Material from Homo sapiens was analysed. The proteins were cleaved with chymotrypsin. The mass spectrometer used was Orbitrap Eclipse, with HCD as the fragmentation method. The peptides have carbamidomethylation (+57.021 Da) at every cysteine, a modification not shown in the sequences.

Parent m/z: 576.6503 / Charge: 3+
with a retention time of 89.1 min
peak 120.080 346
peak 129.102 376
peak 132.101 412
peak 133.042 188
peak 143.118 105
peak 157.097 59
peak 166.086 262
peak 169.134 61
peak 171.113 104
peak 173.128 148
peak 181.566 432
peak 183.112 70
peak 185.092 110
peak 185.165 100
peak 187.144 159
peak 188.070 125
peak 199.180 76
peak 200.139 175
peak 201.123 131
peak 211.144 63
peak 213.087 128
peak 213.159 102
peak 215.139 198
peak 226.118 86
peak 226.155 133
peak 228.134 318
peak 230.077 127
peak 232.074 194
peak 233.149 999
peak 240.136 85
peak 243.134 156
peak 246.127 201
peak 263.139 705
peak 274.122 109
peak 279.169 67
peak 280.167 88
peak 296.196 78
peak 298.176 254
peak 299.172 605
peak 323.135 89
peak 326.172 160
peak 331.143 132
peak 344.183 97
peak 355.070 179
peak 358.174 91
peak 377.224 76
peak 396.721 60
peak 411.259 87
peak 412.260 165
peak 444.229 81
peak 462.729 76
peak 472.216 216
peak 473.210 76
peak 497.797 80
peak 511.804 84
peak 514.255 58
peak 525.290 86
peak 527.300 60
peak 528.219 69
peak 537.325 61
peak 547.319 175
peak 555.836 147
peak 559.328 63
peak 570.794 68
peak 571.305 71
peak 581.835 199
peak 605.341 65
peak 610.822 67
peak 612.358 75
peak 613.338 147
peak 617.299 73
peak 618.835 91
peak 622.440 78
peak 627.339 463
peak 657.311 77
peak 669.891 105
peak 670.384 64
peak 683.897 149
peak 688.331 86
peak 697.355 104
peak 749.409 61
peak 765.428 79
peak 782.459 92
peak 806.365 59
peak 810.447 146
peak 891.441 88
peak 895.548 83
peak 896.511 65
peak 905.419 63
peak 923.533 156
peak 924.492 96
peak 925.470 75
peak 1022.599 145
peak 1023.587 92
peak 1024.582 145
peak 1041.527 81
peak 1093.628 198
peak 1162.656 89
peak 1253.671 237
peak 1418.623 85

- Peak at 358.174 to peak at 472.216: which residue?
  Taking the difference yields 114.042, in agreement with asparagine (N), residue mass 114.043.

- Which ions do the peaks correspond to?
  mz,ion
132.101,y(1)
233.149,y(2)
230.077,b(2)
358.174,b(3)
472.216,b(4)
697.355,b(6)
810.447,b(7)
923.533,b(8)
1022.599,b(9)
511.804,b(9) 2+
1093.628,b(10)
547.319,b(10) 2+
1253.671,b(11)
627.339,b(11) 2+
215.139,y(2)-H2O
344.183,y(3)-H2O
617.299,y(5)-H2O
688.331,y(6)-H2O
396.721,b(7)-H2O 2+
331.143,internal VAC
444.229,internal IVAC
133.042,imm. C(cam)

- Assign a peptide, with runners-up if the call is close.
  DNKNPKIIVACIETL
P(correct): 0.99

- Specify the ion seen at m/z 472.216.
  The m/z 472.216 peak is b(4), meaning the first 4 residues (DNKN), charge 1+.

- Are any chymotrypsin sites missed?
  None present.

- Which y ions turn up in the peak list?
  y1 and y2.

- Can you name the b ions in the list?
  b2, b3, b4, b6, b7, b8, b9, b10 and b11.